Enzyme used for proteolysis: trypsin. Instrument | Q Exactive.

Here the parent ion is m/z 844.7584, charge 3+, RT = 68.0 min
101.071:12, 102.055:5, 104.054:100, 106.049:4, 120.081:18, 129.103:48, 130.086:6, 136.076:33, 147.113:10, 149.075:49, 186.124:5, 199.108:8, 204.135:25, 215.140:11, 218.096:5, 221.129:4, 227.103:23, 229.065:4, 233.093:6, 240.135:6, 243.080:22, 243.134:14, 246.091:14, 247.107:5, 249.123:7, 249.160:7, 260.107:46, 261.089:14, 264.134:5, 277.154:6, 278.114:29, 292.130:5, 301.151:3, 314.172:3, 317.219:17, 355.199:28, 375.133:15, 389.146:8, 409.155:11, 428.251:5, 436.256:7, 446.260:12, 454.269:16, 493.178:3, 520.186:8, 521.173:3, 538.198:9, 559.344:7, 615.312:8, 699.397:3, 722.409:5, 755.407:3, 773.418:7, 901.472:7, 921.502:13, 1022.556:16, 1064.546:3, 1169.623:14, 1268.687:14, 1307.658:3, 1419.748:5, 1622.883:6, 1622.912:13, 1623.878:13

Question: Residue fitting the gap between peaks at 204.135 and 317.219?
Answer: The gap is 113.084, which matches leucine or isoleucine (L/I), residue mass 113.084.

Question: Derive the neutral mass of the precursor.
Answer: A neutral mass of 2531.253 Da follows from (m/z − 1.00728) × 3.

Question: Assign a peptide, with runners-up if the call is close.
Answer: MQYNMEIPEKVFTAQYLELGK, 99%

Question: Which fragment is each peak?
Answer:
147.113  y1
204.135  y2
317.219  y3
446.260  y4
559.344  y5
722.409  y6
921.502  y8
1022.556  y9
1169.623  y10
1268.687  y11
1622.883  y14
260.107  b2
129.103  y1-H2O
130.086  y1-NH3
186.124  y2-H2O
428.251  y4-H2O
243.080  b2-NH3
520.186  b4-NH3
199.108  int PE-CO
215.140  int EI-CO
218.096  int NM-CO
221.129  int FT-CO
227.103  int PE
243.134  int EI
246.091  int NM
249.123  int FT
249.160  int YL-CO
261.089  int ME
264.134  int QY-CO
277.154  int YL
278.114  int YN
292.130  int QY
301.151  int TAQ
355.199  int PEK
375.133  int NME
409.155  int YNM
454.269  int PEKV
538.198  int YNME
101.071  immonium Q
102.055  immonium E
104.054  immonium M
120.081  immonium F
136.076  immonium Y

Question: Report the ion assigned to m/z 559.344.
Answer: You are looking at y5 at m/z 559.344, which corresponds to the last 5 residues (LELGK), charge 1+.

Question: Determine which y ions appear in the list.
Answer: y1, y2, y3, y4, y5, y6, y8, y9, y10, y11 and y14.

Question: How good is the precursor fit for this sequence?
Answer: The calculated value is m/z 844.7553, and the resulting error is +3.7 ppm.

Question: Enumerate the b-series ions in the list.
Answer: b2.